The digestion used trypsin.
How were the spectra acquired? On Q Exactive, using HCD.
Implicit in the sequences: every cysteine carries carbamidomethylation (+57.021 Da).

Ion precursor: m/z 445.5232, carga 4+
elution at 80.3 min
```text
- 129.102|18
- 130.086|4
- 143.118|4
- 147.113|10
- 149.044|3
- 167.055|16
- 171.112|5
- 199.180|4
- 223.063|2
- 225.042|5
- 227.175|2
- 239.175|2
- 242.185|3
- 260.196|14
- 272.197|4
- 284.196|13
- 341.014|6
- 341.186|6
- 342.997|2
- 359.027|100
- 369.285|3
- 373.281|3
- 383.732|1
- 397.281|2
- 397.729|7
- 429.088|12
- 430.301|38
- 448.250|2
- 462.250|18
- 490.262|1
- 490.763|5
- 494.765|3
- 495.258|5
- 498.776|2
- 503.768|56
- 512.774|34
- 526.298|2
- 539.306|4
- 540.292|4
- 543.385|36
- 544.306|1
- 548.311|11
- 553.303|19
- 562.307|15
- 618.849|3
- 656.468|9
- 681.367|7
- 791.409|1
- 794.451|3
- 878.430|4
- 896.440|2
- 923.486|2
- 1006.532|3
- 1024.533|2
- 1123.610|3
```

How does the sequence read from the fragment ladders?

The precursor's neutral mass is 1778.064 Da, given m/z 445.5232 and charge 4+.

Start at 19.018 (water plus a proton) and follow the y series from the C-terminus:
y1 147.113: +128.095 = K
y2 260.196: +113.083 = L/I
y3 373.281: +113.085 = L/I
y4 430.301: +57.020 = G
y5 543.385: +113.084 = L/I
y6 656.468: +113.083 = L/I
The gap from the last y ion to the whole peptide (MH+) is 1122.60, which corresponds to a gap, left open

For the b series, read from the N-terminus and start from a proton (1.007):
b? 544.306: +543.299 = a gap, left open
b? 681.367: +137.061 = H
b? 794.451: +113.084 = L/I
b? 923.486: +129.035 = E
b? 1024.533: +101.047 = T
b? 1123.610: +99.077 = V

Reading, N- to C-terminus: [gap 543.299]HLETVLLGLLK (unresolved stretches are given as masses). I and L are not distinguished.

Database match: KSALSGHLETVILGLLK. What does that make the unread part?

Gap 543.299 -> KSALSG (543.302)
The peptide's calculated mass is 1778.067 Da.

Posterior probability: 99%
Annotation:
147.113,y1+
260.196,y2+
373.281,y3+
430.301,y4+
543.385,y5+
272.197,y5++
656.468,y6+
544.306,b6+
681.367,b7+
341.186,b7++
794.451,b8+
397.729,b8++
923.486,b9+
462.250,b9++
1024.533,b10+
512.774,b10++
1123.610,b11+
562.307,b11++
618.849,b12++
129.102,y1-H2O+
130.086,y1-NH3+
242.185,y2-H2O+
526.298,b6-H2O+
1006.532,b10-H2O+
503.768,b10-H2O++
553.303,b11-H2O++
143.118,int. LG-CO
171.112,int. LG
199.180,int. IL-CO
227.175,int. IL
284.196,int. ILG
397.281,int. ILGL